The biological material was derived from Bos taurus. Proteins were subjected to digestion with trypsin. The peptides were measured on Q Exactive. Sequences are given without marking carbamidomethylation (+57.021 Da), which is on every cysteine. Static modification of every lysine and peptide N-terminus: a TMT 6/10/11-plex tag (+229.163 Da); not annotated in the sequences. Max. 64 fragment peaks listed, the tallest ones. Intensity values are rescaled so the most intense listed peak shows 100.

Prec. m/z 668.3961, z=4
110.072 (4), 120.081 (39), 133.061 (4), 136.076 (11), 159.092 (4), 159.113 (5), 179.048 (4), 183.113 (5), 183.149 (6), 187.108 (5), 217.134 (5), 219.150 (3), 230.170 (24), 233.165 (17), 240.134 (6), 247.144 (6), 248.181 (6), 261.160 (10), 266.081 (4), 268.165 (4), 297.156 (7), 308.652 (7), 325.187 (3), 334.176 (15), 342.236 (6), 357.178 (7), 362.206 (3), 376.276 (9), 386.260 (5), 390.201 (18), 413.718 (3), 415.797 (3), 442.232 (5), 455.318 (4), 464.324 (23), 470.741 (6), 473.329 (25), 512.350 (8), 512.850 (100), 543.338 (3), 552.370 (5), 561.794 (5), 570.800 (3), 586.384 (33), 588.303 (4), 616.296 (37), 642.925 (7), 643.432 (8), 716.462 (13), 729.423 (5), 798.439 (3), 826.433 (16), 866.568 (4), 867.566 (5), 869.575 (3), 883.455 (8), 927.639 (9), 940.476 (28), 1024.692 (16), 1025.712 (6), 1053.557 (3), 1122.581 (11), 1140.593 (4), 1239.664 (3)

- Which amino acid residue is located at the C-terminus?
  Lysine [K].

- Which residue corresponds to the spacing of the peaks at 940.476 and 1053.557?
  A gap of 113.081 fits leucine or isoleucine (L/I), residue mass 113.084.

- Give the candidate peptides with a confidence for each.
  CPEPLGGLSVFIFPPKPK
Confidence: very strong, 99%

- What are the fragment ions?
  y1 +K	376.276
y2 +P	473.329
y3^2 +K	415.797
y4 +P	927.639
y4^2	464.324
y5 +P	1024.692
y5^2	512.850
y5^3	342.236
y6^2 +F	586.384
y7^2 +I	642.925
y8^2 +F	716.462
b1 +C	390.201
b3 +PE	616.296
b5 +PL	826.433
b6 +G	883.455
b7 +G	940.476
b8 +L	1053.557
b9 +S	1140.593
b10 +V	1239.664
y2-H2O	455.318
b9-H2O	1122.581
a1	362.206
a3	588.303
a5	798.439
int SV-CO	159.113
int SV	187.108
int VF-CO	219.150
int FI-CO	233.165
int VF	247.144
int FI	261.160
int PLG	268.165
int PLGG	325.187
int SVF	334.176
int PPK	552.370
imm F	120.081
whole tag	230.170
y7^2 iso1	643.432

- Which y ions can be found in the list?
  y1, y2, y3, y4, y5, y6, y7 and y8.